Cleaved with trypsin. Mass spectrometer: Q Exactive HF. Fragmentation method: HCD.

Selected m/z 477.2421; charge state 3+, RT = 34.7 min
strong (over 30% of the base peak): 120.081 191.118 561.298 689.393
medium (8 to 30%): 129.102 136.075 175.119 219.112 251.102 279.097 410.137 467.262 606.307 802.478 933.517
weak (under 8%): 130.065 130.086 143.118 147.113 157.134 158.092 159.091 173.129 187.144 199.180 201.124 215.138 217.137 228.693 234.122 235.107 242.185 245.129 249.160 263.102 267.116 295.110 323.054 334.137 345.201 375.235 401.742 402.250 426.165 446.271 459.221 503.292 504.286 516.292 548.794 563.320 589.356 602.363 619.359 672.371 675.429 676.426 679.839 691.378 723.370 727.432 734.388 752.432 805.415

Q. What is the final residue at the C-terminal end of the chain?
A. R = arginine.

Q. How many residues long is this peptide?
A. 12 residues.

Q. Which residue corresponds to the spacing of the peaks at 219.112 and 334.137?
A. They sit 115.025 apart, and that matches aspartate (D) (residue mass 115.027).

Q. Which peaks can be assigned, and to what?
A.
175.119,y1 +R
375.235,y3 +SI
561.298,y5 +GE
689.393,y6 +K
345.201,y6^2
802.478,y7 +L
401.742,y7^2
933.517,y8 +M
467.262,y8^2
548.794,y9^2 +Y
606.307,y10^2 +D
679.839,y11^2 +F
219.112,b2 +AF
334.137,b3 +D
158.092,y1-NH3
672.371,y6-NH3
191.118,a2
173.129,int. SI-CO
201.124,int. SI
235.107,int. FD-CO
242.185,int. LK
251.102,int. DY-CO
263.102,int. FD
267.116,int. YM-CO
279.097,int. DY
295.110,int. YM
410.137,int. DYM
426.165,int. FDY
120.081,immonium F
136.075,immonium Y

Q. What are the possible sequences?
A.
  AFDYMLKGESIR - 99%

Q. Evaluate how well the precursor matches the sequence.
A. -1.9 ppm, based on a calculated m/z of 477.2430.

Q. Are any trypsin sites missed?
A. Yes, 1; the enzyme did not cut after K7.